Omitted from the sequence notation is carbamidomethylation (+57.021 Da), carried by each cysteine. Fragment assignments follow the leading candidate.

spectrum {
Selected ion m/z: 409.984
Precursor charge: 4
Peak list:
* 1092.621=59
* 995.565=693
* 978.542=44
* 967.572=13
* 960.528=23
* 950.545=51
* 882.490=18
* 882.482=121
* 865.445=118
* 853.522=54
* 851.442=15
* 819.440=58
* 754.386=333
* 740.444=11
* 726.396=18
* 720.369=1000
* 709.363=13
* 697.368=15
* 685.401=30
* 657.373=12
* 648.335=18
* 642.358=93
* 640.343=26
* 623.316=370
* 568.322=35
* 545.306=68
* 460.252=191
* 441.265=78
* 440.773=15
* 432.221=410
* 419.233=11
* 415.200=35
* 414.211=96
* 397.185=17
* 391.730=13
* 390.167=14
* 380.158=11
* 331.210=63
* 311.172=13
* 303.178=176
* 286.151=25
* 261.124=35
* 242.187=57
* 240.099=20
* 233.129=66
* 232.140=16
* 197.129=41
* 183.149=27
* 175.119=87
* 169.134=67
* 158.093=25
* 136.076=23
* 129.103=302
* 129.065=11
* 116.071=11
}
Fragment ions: 175.119 (y1), 303.178 (y2), 432.221 (y3), 545.306 (y4), 642.358 (y5), 242.187 (b2), 685.401 (b6), 391.730 (b7++), 441.265 (b8++), 995.565 (b9), 1092.621 (b10), 158.093 (y1-NH3), 286.151 (y2-NH3), 414.211 (y3-H2O), 419.233 (y7-H2O++), 978.542 (b9-NH3), 967.572 (a9), 311.172 (internal-PVN)
Possible sequences:
1. LKGETRPVNPLEQR (0.98)
Calculated mass: 1635.9057 Da
Explained intensity: 38%
Measured neutral mass: 1635.907 Da

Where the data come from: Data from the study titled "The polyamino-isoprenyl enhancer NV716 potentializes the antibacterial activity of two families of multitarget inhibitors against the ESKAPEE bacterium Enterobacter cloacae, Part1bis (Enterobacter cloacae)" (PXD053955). Source organism: Enterobacter cloacae. Sample conditions: strain: ATCC 23355; material: cell lysate; extract: streptavidin enrichment of click-labelled proteins. The peptides come from proteins digested with trypsin. These spectra were measured on Q Exactive Plus. Where isotope peaks gave a fragment's charge, it was converted to its singly charged m/z.